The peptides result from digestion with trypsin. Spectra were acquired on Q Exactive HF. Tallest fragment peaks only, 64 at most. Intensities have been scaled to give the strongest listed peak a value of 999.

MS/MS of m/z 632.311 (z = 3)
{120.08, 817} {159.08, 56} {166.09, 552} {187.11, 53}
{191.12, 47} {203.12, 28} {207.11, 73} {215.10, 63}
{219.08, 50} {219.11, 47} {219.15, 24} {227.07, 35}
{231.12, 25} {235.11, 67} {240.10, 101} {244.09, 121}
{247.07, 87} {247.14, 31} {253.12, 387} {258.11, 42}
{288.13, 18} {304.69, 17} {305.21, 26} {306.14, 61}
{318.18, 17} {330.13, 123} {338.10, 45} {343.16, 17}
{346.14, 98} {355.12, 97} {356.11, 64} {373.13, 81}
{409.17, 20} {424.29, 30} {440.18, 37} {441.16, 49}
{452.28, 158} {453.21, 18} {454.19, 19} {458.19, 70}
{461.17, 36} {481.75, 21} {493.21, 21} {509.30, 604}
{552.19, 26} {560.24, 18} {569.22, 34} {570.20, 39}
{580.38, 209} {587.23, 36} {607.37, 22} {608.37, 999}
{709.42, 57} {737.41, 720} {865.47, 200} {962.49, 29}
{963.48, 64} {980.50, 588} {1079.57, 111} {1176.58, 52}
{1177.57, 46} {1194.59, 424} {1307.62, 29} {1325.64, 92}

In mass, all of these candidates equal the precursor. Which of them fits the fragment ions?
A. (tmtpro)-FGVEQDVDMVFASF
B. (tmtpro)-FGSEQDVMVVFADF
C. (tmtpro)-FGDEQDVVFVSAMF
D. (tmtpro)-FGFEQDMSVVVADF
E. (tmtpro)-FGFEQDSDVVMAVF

The answer is A, (tmtpro)-FGVEQDVDMVFASF. Series b and y, matched ions: 11 for A, 3 for B, 4 for C, 3 for D and 3 for E.

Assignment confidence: confident
Identified fragments: 120.08 = imm F | 159.08 = AS internal | 166.09 = y(1) | 187.11 = DV-CO internal | 191.12 = FA-CO internal | 203.12 = MV-CO internal | 215.10 = DV internal | 219.08 = DM-CO internal | 219.11 = FA internal | 219.15 = VF-CO internal | 231.12 = MV internal | 235.11 = y(2)-H2O | 240.10 = EQ-H2O internal | 244.09 = QD internal | 247.07 = DM internal | 247.14 = VF internal | 253.12 = y(2) | 258.11 = EQ internal | 305.21 = tag ion | 306.14 = y(3)-H2O | 318.18 = VFA internal | 330.13 = DVD internal | 343.16 = QDV internal | 346.14 = VDM internal | 355.12 = EQD-H2O internal | 373.13 = EQD internal | 424.29 = a(1) | 452.28 = b(1) | 453.21 = y(4)-H2O | 458.19 = QDVD internal | 461.17 = DVDM internal | 493.21 = DMVF internal | 509.30 = b(2) | 580.38 = a(3) | 608.37 = b(3) | 709.42 = a(4) | 737.41 = b(4) | 865.47 = b(5) | 962.49 = b(6)-H2O | 963.48 = b(6)-NH3 | 980.50 = b(6) | 1079.57 = b(7) | 1176.58 = b(8)-H2O | 1177.57 = b(8)-NH3 | 1194.59 = b(8) | 1307.62 = b(9)-H2O | 1325.64 = b(9)